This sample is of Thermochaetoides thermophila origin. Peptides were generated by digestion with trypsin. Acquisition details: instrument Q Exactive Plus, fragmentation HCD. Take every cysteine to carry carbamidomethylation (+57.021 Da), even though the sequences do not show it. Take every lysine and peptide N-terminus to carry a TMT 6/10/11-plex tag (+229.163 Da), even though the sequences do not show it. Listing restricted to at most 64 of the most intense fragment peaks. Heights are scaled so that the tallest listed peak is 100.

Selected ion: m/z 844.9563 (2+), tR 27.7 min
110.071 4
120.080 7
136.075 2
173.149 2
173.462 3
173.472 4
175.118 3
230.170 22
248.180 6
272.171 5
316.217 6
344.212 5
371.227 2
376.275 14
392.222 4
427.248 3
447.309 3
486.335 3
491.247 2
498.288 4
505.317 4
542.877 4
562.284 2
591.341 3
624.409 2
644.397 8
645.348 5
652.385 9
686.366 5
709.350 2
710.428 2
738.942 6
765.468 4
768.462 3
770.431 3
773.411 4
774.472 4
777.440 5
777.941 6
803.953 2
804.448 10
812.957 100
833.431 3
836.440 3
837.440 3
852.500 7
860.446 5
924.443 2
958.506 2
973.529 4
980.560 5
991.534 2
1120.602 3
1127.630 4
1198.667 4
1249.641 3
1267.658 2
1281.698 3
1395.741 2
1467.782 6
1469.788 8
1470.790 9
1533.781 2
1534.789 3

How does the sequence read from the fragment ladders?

The 2+ precursor ion, m/z 844.9563, has neutral mass 1687.898 Da.

y ladder from the C-terminus, baseline water + proton = 19.018:
y1 376.275: +357.257 = K(+229.16)
y2 505.317: +129.042 = E
y3 652.385: +147.068 = F
y4 765.468: +113.083 = L/I
y5 852.500: +87.032 = S
y6 980.560: +128.060 = Q
y7 1127.630: +147.070 = F
y8 1198.667: +71.037 = A
Going from the last y ion to the whole peptide (MH+): 490.24 = a gap consistent with C(+57.02) + T, or M(+15.99) + N, after taking off the terminal +229.16

b series | from N-terminus | start H+ (1.007):
b1 344.212: +343.205 = N with the terminal +229.16
b2 491.247: +147.035 = M(+15.99)
b3 562.284: +71.037 = A
b4 709.350: +147.066 = F
b6 924.443: +215.093 = a gap consistent with N + T, or Q + S

It matches NM[Oxidation]AFQSIFEK, which is 1687.901 Da by calculation. Caveat: nothing in these steps tells L from I.

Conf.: 99%
Labelled peaks: 812.957 is prec-CH4SO²⁺; 230.170 is whole tag; 376.275 is y1; 652.385 is y3; 120.080 is imm F; 852.500 is y5; 316.217 is a1; 344.212 is b1; 860.446 is b6-CH4SO; 980.560 is y6; 765.468 is y4; 973.529 is b7-CH4SO; 1198.667 is y8; 498.288 is b3-CH4SO; 773.411 is b5-CH4SO; 1127.630 is y7; 505.317 is y2; 427.248 is b2-CH4SO; 836.440 is prec-NH3²⁺; 1249.641 is b9-CH4SO; 1120.602 is b8-CH4SO; 1281.698 is y9-CH4SO; 709.350 is b4; 924.443 is b6; 562.284 is b3; 491.247 is b2